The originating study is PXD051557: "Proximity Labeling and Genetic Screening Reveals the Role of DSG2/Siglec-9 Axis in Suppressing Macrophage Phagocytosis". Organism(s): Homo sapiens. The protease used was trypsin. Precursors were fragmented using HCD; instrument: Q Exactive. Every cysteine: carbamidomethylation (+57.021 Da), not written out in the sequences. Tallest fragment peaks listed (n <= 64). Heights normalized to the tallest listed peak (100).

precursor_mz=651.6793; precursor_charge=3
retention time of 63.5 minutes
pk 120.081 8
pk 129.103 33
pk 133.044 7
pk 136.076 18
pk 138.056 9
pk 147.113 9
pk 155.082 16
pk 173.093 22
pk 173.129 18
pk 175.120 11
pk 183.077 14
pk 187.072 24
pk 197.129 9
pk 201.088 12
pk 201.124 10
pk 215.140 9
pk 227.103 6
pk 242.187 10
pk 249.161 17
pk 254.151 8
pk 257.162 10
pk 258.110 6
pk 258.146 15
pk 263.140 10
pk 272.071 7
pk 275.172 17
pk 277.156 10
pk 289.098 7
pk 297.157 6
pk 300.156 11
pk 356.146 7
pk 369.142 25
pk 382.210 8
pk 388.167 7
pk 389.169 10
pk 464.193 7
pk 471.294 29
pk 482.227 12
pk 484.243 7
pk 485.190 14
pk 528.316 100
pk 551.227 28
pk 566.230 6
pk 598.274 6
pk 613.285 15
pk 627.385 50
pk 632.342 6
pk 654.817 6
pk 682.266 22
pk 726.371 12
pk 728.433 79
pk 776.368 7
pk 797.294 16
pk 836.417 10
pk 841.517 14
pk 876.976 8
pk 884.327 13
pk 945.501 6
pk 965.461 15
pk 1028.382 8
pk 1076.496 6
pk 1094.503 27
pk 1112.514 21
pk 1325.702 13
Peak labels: y1 +K at 147.113, y2 +Q at 275.172, y4 +PV at 471.294, y5 +G at 528.316, y6 +V at 627.385, y7 +T at 728.433, y8 +I at 841.517, y12 at 1325.702, y16^2+ at 876.976, b2 +EA at 201.088, b3 +G at 258.110, b10 at 1112.514, y1-18 at 129.103, y2-18 at 257.162, y2-17 at 258.146, b2-18 at 183.077, b4-18 at 369.142, b5-18 at 482.227, b8-18 at 836.417, b9-18 at 965.461, b10-18 at 1094.503, b12-18^2+ at 654.817, a2 at 173.093, int. GP at 155.082, int. TV-28 at 173.129, int. GE at 187.072, int. PV at 197.129, int. TV at 201.124, int. IT at 215.140, int. PE at 227.103, int. LK at 242.187, int. VGP at 254.151, int. GEL at 300.156, int. PEE at 356.146, int. GPVQ at 382.210, int. KPEE at 484.243, int. PEEE at 485.190, int. PEEEI at 598.274
Sequence: EAGELKPEEEITVGPVQK
Estimated confidence: near certain, 99%
Modifications: none; Molecular formula: C85H141N21O31; Precursor mass error: +3.0 ppm; Backbone bonds with an ion: 10 of 17; From protein: Coatomer subunit beta (COPB1, P53618); Protein positions: 496-513; Observed mass: 1952.016 Da; Order not shown by the fragments: E1-A2, E4-K6, P7-E10, P15-V16